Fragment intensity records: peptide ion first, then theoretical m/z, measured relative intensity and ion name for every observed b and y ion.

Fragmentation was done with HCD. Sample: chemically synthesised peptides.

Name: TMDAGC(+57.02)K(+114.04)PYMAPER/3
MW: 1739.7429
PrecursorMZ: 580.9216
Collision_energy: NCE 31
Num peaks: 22
175.1190 8 y1
201.1108 1 y3++
233.0954 15 b2
348.1224 13 b3
401.2143 30 y3
419.1595 3 b4
432.2076 9 y7++
472.2514 32 y4
476.1810 1 b5
553.2766 10 y8++
603.2919 30 y5
633.2919 4 y9++
636.2116 1 b6
661.8026 8 y10++
697.3212 5 y11++
754.8347 10 y12++
766.3552 15 y6
820.3549 2 y13++
863.4080 100 y7
878.3495 3 b7
1105.5459 6 y8
1322.5980 1 y10

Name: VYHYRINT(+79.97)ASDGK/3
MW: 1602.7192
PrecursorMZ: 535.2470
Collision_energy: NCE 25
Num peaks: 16
147.1128 9 y1
204.1343 60 y2
263.1390 16 b2
360.1848 5 b5++
400.1979 20 b3
406.1932 4 y4
473.7483 7 b7++
477.2303 16 y5
521.2399 12 y9++
602.7715 46 y10++
643.2899 5 b10++
671.3010 100 y11++
700.8033 65 b11++
729.3141 6 b12++
752.8326 23 y12++
832.4464 3 b6

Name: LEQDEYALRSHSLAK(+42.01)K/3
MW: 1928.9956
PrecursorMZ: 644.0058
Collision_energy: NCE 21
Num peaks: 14
147.1128 1 y1
243.1339 26 b2
371.1925 3 b3
484.7854 3 y8++
541.3275 4 y9++
576.8460 8 y10++
588.3715 2 y5
658.3777 11 y11++
671.8229 3 b11++
722.8990 10 y12++
780.4125 30 y13++
844.4418 100 y14++
892.4523 3 b15++
908.9630 22 y15++